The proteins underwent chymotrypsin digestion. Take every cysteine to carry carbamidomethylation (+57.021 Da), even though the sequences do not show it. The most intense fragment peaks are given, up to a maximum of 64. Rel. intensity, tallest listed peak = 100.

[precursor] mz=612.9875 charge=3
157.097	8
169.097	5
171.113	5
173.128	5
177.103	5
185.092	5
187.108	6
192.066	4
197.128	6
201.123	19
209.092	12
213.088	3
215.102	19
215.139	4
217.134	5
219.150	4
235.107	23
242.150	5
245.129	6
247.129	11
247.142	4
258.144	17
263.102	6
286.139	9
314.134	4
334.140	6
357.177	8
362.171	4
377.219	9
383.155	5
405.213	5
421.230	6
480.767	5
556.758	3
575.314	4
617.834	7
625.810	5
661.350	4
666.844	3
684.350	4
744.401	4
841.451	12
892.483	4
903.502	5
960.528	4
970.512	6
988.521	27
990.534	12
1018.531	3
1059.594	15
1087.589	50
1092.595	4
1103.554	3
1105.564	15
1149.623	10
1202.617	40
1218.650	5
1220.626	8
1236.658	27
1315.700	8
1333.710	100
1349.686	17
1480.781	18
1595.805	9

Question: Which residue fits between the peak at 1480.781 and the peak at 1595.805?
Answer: Between the peaks lies a gap of 115.024, matching aspartate (D), for which the residue mass is 115.027.

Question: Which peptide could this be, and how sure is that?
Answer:
1. AAVDFPSGSLRDKFVDL | confident, 99%

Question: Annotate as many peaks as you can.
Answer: 242.15 b_3, 247.13 y_2, 258.14 internal GSL, 286.14 internal AVD, 357.18 b_4, 362.17 internal VDF, 575.31 y_10^2+, 892.48 y_7, 1092.60 y_9, 1149.62 y_10, 1218.65 y_11-H2O, 1236.66 y_11, 1315.70 y_12-H2O, 1333.71 y_12, 1480.78 y_13, 1595.81 y_14

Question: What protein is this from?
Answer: Probable 4-aminobutyrate aminotransferase, mitochondrial (gta-1, Q21217), residues 424 to 440.

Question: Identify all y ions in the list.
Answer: y2, y7, y9, y10, y11, y12, y13 and y14.